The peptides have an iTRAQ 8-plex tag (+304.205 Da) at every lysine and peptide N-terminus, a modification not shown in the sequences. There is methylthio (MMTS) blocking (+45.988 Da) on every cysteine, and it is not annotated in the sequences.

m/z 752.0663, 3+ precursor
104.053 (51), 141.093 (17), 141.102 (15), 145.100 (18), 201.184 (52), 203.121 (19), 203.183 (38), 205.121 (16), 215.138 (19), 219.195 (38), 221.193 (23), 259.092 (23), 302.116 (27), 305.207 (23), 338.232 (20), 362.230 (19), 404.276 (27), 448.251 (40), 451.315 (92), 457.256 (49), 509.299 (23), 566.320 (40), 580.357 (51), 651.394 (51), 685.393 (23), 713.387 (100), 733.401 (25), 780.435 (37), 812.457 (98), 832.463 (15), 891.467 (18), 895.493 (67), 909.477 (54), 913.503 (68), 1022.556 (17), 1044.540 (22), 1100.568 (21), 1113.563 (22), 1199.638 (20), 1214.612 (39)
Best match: GFGFVTMSTIEEAEK
Confidence: secure
Mods: only the fixed ones
Molecular formula: C87[13C]14H160N22[15N]2O31S
Error: -1.8 ppm
Cleavages seen: 13 of 14
Annotated peaks: 451.315 -> y1; 580.357 -> y2; 651.394 -> y3; 780.435 -> y4; 909.477 -> y5; 1022.556 -> y6; 362.230 -> b1; 509.299 -> b2; 566.320 -> b3; 713.387 -> b4; 812.457 -> b5; 913.503 -> b6; 1044.540 -> b7; 891.467 -> y5-H2O; 895.493 -> b6-H2O; 1113.563 -> b8-H2O; 1214.612 -> b9-H2O; 685.393 -> a4; 215.138 -> internal-TI; 259.092 -> internal-EE; 104.053 -> immonium M

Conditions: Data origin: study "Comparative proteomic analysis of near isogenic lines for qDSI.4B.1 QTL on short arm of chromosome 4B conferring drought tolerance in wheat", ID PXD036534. The origin of the sample is Triticum aestivum. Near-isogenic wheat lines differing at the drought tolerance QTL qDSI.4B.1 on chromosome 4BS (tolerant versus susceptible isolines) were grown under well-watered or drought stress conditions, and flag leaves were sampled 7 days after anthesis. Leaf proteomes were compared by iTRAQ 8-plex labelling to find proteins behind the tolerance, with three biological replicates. The sample: strain: near-isogenic line pair qDSI.4B.1-8; material: flag leaf; time: 7 days after anthesis; fraction: 8. Digestion: trypsin. Instrument = Q Exactive HF.